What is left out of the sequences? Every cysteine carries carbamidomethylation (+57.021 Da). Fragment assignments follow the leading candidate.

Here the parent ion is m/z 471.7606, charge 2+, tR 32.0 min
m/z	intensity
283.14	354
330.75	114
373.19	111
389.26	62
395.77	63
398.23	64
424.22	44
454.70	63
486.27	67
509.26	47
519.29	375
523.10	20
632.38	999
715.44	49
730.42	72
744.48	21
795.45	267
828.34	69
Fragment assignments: 283.14 [a2]; 373.19 [internal-IMQ]; 398.23 [y6++]; 424.22 [b3]; 519.29 [y4]; 632.38 [y5]; 795.45 [y6]
Possible sequences:
1) FYIMQLK (90%)
Formula: C46H71N9O10S | Calculated monoisotopic mass: 941.5045 Da | Mass error: +2.3 ppm | Intensity explained: 77% | Cleavages seen: 3 of 6 | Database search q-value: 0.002 | Protein match: Uncharacterized protein LOC104238121 (LOC104238121, A0A1U7XUW1) | Position in protein: 128-134 | Residues the ladder does not order: M4-K7

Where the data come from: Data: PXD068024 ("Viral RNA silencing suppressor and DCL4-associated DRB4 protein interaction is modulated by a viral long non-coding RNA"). Sample origin: Nicotiana benthamiana. enzyme=trypsin.